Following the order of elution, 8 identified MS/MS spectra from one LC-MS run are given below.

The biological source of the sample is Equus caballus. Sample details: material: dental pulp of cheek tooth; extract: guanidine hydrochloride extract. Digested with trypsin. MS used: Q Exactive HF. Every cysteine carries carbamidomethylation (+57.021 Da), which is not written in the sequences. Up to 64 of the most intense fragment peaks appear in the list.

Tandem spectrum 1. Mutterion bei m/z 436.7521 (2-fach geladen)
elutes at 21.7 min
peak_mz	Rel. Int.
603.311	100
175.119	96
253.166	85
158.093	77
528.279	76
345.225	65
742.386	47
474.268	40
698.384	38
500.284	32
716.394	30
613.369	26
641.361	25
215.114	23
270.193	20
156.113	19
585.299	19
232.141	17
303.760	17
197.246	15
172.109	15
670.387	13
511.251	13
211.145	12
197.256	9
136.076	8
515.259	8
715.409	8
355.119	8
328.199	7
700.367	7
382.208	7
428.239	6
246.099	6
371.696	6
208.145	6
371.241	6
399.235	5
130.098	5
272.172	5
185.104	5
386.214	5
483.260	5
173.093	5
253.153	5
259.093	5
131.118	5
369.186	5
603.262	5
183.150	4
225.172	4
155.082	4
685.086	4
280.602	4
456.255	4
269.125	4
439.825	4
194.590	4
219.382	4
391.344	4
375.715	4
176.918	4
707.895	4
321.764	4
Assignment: LREELGR, 0.98
Fragment annotation:
y1-NH3 158.093
y1 175.119
y2-NH3 215.114
y2 232.141
b2-NH3 253.166
internal EE 259.093
b2 270.193
y3-NH3 328.199
y3 345.225
a3 371.241
y6-NH3++ 371.696
b3-NH3 382.208
b3 399.235
prec-NH3++ 428.239
y4-H2O 456.255
y4 474.268
a4 500.284
b4-NH3 511.251
b4 528.279
y5-H2O 585.299
y5 603.311
a5 613.369
b5 641.361
a6 670.387
b6 698.384
y6-NH3 742.386

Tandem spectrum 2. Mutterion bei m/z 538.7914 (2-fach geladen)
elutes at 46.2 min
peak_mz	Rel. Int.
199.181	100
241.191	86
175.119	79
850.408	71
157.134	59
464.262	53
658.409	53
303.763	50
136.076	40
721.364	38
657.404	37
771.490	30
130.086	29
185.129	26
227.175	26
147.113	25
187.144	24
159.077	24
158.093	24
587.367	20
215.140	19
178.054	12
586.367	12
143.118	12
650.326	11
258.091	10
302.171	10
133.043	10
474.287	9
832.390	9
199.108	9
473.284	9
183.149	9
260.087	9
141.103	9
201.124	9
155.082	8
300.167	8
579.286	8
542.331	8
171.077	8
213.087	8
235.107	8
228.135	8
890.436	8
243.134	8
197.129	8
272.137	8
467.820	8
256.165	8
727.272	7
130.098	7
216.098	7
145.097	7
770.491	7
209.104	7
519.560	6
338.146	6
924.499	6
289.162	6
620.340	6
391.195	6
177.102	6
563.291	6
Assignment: LLEAADFAAR, 0.99
Fragment annotation:
y1-NH3 158.093
y1 175.119
a2 199.181
b2 227.175
y3-NH3 300.167
y4 464.262
y5 579.286
y6 650.326
y7 721.364
y8-H2O 832.390
y8 850.408

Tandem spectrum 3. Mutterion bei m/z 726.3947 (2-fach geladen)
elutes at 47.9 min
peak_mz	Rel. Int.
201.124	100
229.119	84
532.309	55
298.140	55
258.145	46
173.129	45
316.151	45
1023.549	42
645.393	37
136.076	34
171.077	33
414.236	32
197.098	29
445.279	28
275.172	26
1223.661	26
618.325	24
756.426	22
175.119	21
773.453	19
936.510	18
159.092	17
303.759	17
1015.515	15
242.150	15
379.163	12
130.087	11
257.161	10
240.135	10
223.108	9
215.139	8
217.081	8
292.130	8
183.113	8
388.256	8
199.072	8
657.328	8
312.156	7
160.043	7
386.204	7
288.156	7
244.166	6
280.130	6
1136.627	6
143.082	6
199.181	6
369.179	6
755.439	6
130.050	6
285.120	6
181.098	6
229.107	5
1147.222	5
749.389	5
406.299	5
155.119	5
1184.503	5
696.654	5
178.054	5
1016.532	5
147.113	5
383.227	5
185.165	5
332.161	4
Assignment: VESLSYQLSGLQK, 0.99
Fragment annotation:
y1-NH3 130.087
Imm-Y 136.076
y1 147.113
internal ES-H2O 199.072
a2 201.124
internal ES 217.081
b2 229.119
internal QL 242.150
y2-H2O 257.161
y2-NH3 258.145
y2 275.172
a3 288.156
internal YQ 292.130
b3-H2O 298.140
b3 316.151
internal SYQ 379.163
internal QLSG 386.204
y3 388.256
y4 445.279
y5 532.309
y6 645.393
y7-H2O 755.439
y7-NH3 756.426
y7 773.453
y8 936.510
y9 1023.549
y10 1136.627
y11 1223.661

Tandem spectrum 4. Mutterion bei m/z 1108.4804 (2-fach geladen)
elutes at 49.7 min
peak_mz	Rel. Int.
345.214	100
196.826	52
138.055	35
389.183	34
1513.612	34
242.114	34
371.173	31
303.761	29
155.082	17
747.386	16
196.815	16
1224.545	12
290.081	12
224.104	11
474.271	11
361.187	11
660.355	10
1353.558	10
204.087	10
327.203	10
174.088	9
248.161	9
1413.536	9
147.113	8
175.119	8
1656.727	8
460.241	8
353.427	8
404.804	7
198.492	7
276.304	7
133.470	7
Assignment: NSPGSFICECTSESSLDPTK, 0.90
Fragment annotation:
y1 147.113
a2 174.088
internal SPG-H2O 224.104
internal SPG 242.114
y2 248.161
y3-H2O 327.203
y3 345.214
internal PGSF 389.183
y4 460.241
y6 660.355
y7 747.386
y11 1224.545
y13 1513.612

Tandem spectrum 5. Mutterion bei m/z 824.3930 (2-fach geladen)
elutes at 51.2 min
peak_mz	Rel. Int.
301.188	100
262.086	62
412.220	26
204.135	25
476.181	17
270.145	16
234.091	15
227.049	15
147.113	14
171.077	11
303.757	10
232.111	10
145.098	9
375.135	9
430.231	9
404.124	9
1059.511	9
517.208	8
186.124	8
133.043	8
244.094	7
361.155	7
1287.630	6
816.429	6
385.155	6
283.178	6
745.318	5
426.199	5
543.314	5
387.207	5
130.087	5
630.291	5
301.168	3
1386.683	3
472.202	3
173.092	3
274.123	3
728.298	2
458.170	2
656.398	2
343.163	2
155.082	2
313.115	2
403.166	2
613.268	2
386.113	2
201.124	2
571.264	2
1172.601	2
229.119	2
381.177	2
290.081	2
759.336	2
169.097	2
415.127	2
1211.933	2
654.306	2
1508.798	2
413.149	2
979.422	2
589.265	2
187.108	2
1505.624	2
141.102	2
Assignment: TCVDINECLLEPGK, 0.99
Fragment annotation:
y1-NH3 130.087
Imm-C(cam) 133.043
y1 147.113
internal PG 155.082
y2-H2O 186.124
y2-NH3 187.108
internal DI-CO 201.124
y2 204.135
internal DI 229.119
a2 234.091
internal NE 244.094
b2 262.086
internal CL 274.123
y3-H2O 283.178
internal EC 290.081
y3 301.188
internal DIN 343.163
b3 361.155
internal CVD 375.135
internal ECL-H2O 385.155
internal NEC-H2O 386.113
internal CLL 387.207
internal ECL 403.166
internal NEC 404.124
y4-H2O 412.220
y4 430.231
b4-H2O 458.170
internal DINE 472.202
b4 476.181
internal INEC 517.208
y5 543.314
b5 589.265
y6 656.398
y7 816.429
y9 1059.511
y10 1172.601
y11 1287.630

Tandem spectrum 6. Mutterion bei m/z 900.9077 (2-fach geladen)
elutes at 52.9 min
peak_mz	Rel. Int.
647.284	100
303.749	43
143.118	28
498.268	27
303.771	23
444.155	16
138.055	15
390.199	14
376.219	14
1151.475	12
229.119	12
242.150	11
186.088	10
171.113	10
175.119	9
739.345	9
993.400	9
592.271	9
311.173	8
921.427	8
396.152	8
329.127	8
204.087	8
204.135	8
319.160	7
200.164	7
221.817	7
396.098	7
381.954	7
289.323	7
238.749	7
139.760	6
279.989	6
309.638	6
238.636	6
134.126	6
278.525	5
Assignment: AVANFFSASCVPCADGK, 0.99
Fragment annotation:
a2 143.118
b2 171.113
y2 204.135
b3 242.150
y3 319.160
internal PCA 329.127
y4 390.199
internal PCAD 444.155
y6 647.284
y9 993.400
y11 1151.475

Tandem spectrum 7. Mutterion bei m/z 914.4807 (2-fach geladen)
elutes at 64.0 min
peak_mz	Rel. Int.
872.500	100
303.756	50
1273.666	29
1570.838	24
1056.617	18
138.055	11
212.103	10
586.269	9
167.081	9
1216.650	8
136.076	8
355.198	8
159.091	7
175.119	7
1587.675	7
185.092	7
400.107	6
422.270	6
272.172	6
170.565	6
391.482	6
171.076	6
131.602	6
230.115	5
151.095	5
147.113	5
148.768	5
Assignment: QEPSLGCAIPAVVFSPR, 0.90
Fragment annotation:
internal PS-H2O 167.081
y1 175.119
internal PS 185.092
a2 230.115
y2 272.172
internal PSLG 355.198
internal PSLGCA 586.269
y8 872.500
y10 1056.617
y11 1216.650
y12 1273.666
y15 1570.838

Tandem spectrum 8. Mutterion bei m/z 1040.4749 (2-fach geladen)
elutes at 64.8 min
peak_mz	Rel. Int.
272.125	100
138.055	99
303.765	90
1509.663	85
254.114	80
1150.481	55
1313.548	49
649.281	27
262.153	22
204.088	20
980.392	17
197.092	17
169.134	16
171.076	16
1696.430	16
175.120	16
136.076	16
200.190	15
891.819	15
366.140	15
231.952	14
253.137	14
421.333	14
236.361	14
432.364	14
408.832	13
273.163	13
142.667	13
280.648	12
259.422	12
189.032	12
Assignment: [+42.0106]-ATGLGEPVYGLSEDEEESR, 0.90
Fragment annotation:
Imm-Y 136.076
y1 175.120
b2-H2O 197.092
b3-H2O 254.114
y2 262.153
b3 272.125
y5 649.281
y8 980.392
y10 1150.481
y11 1313.548
y13 1509.663